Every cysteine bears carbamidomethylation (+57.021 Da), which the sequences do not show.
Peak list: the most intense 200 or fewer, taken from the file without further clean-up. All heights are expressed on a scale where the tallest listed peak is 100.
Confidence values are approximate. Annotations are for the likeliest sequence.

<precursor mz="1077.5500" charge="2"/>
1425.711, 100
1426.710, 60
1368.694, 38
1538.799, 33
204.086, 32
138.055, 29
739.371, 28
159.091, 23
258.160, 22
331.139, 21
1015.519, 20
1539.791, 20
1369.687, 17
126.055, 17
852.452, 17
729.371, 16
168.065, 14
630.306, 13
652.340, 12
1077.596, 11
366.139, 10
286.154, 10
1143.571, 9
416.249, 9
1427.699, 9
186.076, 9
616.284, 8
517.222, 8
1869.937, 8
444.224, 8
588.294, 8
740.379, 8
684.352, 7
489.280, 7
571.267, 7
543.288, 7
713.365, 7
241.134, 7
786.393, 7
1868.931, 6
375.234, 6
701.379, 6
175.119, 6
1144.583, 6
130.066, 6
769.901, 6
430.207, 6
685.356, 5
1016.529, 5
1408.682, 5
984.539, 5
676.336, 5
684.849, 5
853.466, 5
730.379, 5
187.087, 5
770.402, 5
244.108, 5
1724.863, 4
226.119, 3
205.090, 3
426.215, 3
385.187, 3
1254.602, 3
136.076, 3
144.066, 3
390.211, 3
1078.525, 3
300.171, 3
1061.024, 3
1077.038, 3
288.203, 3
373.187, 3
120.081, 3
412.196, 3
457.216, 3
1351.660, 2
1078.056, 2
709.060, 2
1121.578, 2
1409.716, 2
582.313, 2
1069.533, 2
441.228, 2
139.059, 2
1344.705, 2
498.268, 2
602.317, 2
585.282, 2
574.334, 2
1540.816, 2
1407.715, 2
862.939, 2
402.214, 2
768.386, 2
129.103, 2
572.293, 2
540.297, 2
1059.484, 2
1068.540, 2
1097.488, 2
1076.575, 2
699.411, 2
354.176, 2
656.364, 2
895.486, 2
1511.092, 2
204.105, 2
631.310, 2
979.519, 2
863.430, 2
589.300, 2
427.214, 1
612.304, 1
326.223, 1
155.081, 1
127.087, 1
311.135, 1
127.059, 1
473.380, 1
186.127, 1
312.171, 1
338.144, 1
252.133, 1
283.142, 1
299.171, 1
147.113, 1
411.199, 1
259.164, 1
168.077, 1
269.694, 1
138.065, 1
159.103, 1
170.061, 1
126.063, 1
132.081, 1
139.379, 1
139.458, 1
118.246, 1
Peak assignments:
175.119: y1 +R
288.203: y2 +L
375.234: y3 +S
489.280: y4 +N
652.340: y5 +Y
739.371: y6 +S
852.452: y7 +L
1015.519: y8 +Y
1143.571: y9 +Q
572.293: y9²⁺
1368.694: y11 +PQ
1425.711: y12 +G
713.365: y12²⁺
1538.799: y13 +L
769.901: y13²⁺
1724.863: y14 +W
862.939: y14²⁺
1868.931: y16 +SG
286.154: b2 +WV
373.187: b3 +S
430.207: b4 +G
616.284: b5 +W
729.371: b6 +L
786.393: b7 +G
1254.602: y10-NH3
1351.660: y11-NH3
676.336: y11-NH3²⁺
1407.715: y12-H2O
1408.682: y12-NH3
412.196: b4-H2O
768.386: b7-H2O
258.160: a2
402.214: a4
588.294: a5
701.379: a6
1068.540: parent-H2O²⁺
127.087: internal-GP-CO
155.081: internal-GP
226.119: internal-PQ
244.108: internal-GW
283.142: internal-GPQ
300.171: internal-WL
331.139: internal-SGW
354.176: internal-PQQ
411.199: internal-GPQQ
444.224: internal-SGWL
136.076: Imm-Y
159.091: Imm-W
259.164: a2 13C
589.300: a5 13C
730.379: b6 13C
740.379: y6 13C
770.402: y13²⁺ 13C
1016.529: y8 13C
1144.583: y9 13C
1369.687: y11 13C
1426.710: y12 13C
1539.791: y13 13C
1869.937: y16 13C
Candidate sequences:
  WVSGWLGPQQYLSYNSLR | high, 90%
Calculated monoisotopic mass: 2153.0694 Da
Mass error: +7.4 ppm
Explained intensity: 66%
Bonds covered: 15 of 17
Protein: IgG receptor FcRn large subunit p51 (FCGRT, P55899)
Organism: Homo sapiens
Residues whose order the peaks leave open: W1-V2, P8-Q9

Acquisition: Species: Homo sapiens. The spectra were recorded with HCD fragmentation.